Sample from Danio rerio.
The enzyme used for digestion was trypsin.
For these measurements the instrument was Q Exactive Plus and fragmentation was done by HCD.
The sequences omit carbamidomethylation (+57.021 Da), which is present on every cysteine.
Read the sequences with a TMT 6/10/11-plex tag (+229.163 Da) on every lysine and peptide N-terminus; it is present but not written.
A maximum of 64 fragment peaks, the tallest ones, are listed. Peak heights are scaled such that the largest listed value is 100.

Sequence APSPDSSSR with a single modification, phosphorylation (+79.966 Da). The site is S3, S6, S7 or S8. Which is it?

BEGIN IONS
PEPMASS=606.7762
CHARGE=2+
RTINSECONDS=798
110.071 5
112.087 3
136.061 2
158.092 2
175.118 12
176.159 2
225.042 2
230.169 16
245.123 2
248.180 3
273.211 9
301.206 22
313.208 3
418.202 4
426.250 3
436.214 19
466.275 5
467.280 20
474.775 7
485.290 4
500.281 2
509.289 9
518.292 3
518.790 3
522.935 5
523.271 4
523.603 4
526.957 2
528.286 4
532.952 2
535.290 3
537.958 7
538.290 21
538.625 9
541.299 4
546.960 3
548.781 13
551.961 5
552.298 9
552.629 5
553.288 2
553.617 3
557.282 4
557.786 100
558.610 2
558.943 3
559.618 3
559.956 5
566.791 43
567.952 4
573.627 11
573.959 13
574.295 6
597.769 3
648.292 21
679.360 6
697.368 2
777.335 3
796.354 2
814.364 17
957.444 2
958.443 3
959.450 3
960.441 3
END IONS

The peptide is APS[Phospho]PDSSSR; the site is S3. Placement on S3 fits y4 at 436.214, y6 at 648.292 and b5 at 777.335; placement on S6 does not. y4 at 436.214, y6 at 648.292 and b5 at 777.335 can be matched with the modification on S3, but not with it on S7. Putting the modification on S3 matches y4 at 436.214, y6 at 648.292 and b5 at 777.335; putting it on S8 does not.

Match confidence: almost certain
Fragment matches: y1 +R 175.12; y4 +SSS 436.21; y6 +PD 648.29; b1 +A 301.21; b5 777.34; y1-NH3 158.09; y2-NH3 245.12; y4-H2O 418.20; y8-H3PO4 814.36; b3-H3PO4 467.28; b5-H3PO4 679.36; a1 273.21; p-H3PO4++ 557.79; p-H2O++ 597.77; Imm-R-NH3 112.09; whole tag 230.17